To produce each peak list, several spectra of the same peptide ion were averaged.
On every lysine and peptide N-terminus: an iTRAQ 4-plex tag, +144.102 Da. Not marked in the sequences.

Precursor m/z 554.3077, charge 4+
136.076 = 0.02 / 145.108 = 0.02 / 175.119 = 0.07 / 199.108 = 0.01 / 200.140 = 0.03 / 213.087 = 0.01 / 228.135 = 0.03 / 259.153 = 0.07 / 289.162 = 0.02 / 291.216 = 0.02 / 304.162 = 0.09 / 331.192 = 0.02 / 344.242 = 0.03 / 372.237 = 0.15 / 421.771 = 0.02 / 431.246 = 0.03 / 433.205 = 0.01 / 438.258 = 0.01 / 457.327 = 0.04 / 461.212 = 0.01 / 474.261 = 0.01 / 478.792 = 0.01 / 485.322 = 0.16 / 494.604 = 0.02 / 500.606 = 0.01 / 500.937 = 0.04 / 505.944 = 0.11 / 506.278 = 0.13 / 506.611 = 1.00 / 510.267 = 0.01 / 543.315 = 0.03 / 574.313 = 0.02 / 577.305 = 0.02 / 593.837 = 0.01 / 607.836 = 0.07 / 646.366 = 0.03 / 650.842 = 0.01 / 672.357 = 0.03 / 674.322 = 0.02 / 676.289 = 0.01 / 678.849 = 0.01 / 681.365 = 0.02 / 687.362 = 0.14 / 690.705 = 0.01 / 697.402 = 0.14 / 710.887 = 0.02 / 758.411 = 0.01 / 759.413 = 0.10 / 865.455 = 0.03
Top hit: NILPDPEKAKNEEER - 0.99
Chemical formula: C87[13C]9H160N25[15N]3O31 | Matched intensity: 70% | Backbone bonds with an ion: 11 of 14 | Protein's organism: Plasmodium falciparum
Fragment ions: 175.119: y1, 304.162: y2, 433.205: y3, 676.289: y5, 510.267: y7++, 646.366: y8++, 431.246: y8+++, 710.887: y9++, 474.261: y9+++, 759.413: y10++, 506.611: y10+++, 865.455: y12++, 577.305: y12+++, 259.153: b1, 372.237: b2, 485.322: b3, 697.402: b5, 344.242: a2, 457.327: a3, 213.087: PD internal, 145.108: tag ion

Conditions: The sample was prepared from Plasmodium falciparum. How were the ions fragmented? By HCD.